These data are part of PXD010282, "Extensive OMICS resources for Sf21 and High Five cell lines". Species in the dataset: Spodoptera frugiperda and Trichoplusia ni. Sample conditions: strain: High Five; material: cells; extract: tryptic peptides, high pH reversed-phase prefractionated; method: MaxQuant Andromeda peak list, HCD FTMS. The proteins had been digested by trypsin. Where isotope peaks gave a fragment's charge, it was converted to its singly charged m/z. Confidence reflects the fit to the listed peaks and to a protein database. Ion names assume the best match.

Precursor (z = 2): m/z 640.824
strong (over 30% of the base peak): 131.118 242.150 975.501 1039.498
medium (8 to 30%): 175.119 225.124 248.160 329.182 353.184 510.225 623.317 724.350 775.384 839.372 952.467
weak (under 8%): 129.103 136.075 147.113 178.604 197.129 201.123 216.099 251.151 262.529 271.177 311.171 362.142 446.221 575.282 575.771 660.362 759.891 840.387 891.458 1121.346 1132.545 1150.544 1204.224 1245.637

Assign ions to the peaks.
{"y1": 147.113, "y2": 248.160, "y4": 510.225, "y6": 724.350, "y8": 952.467, "y9": 1039.498, "b2": 242.150, "b3": 329.182, "y1-18": 129.103, "y4-64": 446.221, "y7-64": 775.384, "y9-64": 975.501, "y10-18^2": 575.282, "y10-17^2": 575.771, "b2-17": 225.124, "b3-18": 311.171, "internal SL": 201.123, "internal QS": 216.099}

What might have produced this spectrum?
- LQSLDTLM[Oxidation]DTK (confidence 0.99)

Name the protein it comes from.
Formin-like protein isoform X1 (LOC118268827, A0A9R0EJM8, Spodoptera frugiperda), residues 833 to 843; it is shared, with other genes numbering 2.

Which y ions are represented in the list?
y1, y2, y4, y6, y8 and y9.